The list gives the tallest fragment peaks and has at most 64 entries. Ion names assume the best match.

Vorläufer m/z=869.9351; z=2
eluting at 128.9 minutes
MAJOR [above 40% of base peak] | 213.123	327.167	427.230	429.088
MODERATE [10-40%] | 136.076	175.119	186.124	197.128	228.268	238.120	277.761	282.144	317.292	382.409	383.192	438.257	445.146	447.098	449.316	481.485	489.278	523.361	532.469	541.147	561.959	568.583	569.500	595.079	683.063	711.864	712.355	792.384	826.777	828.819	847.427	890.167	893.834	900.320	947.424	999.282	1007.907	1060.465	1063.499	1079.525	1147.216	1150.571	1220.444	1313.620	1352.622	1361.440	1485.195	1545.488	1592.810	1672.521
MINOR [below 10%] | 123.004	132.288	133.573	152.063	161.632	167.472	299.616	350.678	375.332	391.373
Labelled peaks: 213.123 is b_2, 327.167 is b_3, 489.278 is y_4, 1079.525 is y_10, 792.384 is y_7, 1150.571 is y_11, 175.119 is y_1, 136.076 is Imm-Y
Candidates: {"[Acetyl]-AVNVYATSVTSDNLSR": 0.99}
Monoisotopic mass: 1737.8533 Da
Bond coverage: 7 of 15
Residues the ladder does not order: A1-V2, V4-Y5, T7-V9, T10-D12, N13-S15

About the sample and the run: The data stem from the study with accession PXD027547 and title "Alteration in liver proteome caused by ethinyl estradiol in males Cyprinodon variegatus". Sample: Cyprinodon variegatus. Experimental condition: run type: fraction series; material: liver; sex: male; TMT mix: 5 ethinyl estradiol 100 ng/L pools and 5 solvent control (DMSO) pools; time: 7 days exposure. Protein digestion was performed with trypsin. MS instrument: LTQ Orbitrap Elite.